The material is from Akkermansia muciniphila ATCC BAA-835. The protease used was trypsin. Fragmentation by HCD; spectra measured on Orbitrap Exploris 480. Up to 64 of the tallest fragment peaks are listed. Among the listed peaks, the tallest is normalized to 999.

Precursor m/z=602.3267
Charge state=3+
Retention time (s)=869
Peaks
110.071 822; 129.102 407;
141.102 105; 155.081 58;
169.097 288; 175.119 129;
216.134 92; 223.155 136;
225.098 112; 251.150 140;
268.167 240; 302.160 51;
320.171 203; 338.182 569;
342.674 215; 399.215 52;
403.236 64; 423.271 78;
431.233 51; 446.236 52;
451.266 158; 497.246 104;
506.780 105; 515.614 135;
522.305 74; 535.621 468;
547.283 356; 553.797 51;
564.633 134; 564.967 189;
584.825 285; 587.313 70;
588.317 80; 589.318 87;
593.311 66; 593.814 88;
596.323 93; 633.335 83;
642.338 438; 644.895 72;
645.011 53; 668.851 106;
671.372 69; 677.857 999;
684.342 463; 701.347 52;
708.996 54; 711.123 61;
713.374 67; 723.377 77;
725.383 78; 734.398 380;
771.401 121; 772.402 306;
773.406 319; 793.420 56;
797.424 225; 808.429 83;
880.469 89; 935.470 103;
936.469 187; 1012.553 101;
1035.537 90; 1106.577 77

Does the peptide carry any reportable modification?
Yes (deamidation on N6).

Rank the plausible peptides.
LSHIAN(+0.98)GVSKLHGEVSR
Conf.: 0.99

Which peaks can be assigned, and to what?
110.07 immonium H, 175.12 y1, 216.13 internal SK, 223.16 internal HI-CO, 225.10 internal SH, 251.15 internal HI, 320.17 b3-H2O, 338.18 b3, 342.67 y6++, 399.22 y7++, 423.27 a4, 451.27 b4, 506.78 y9++, 522.31 b5, 535.62 y15+++, 547.28 y5, 564.63 y16+++, 564.97 y16+++ isotope, 584.83 y11++, 596.32 parent-H2O+++, 633.34 y12-H2O++, 642.34 y12++, 668.85 y13-H2O++, 677.86 y13++, 684.34 y6, 734.40 y14++, 793.42 b8, 797.42 y7, 1012.55 y9